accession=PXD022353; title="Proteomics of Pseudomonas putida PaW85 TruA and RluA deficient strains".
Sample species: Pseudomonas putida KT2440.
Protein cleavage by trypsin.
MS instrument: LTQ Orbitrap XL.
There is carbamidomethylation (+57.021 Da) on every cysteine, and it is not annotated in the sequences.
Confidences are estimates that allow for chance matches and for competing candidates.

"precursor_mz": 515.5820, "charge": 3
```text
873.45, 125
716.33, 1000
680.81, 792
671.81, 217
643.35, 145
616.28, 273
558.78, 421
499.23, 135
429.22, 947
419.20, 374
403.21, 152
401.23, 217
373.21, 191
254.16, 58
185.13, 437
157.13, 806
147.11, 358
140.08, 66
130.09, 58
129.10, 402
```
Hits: {"LAEDGWNTREPEK": "confident"}
PTMs: none
Theoretical neutral mass: 1543.7267 Da
Precursor error: -1.6 ppm
Cleavages seen: 7 of 12
From protein: Nuclear transport factor 2 family protein (PP_2950, Q88IP9)
Protein positions: 24-36
Organism: Pseudomonas putida
Residues whose order the peaks leave open: G5-W6, N7-E10, P11-E12
Assigned peaks: 129.10 [y1-H2O], 130.09 [y1-NH3], 147.11 [y1], 157.13 [a2], 185.13 [b2], 373.21 [y3], 558.78 [y9++], 616.28 [y10++], 671.81 [y11-H2O++], 680.81 [y11++], 716.33 [y12++], 873.45 [y7]